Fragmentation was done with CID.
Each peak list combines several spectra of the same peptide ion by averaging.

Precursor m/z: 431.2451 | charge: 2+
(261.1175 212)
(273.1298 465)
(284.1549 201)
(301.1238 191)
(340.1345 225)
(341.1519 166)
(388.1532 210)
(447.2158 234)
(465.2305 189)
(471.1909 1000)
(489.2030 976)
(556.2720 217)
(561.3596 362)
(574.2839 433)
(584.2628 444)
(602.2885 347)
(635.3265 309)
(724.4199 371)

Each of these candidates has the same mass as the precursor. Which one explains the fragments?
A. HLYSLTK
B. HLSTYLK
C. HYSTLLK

C: HYSTLLK. Per candidate, the matched b and y ions number 1 for A, 2 for B and 6 for C.

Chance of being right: 99%
Peak annotations:
- b4-H2O, 471.19
- b4, 489.20
- a2, 273.13
- b5-H2O, 584.26
- a5, 574.28
- y6, 724.42
- y5, 561.36
- b5, 602.29
- b3, 388.15
- b2, 301.12
- YSTL internal, 465.23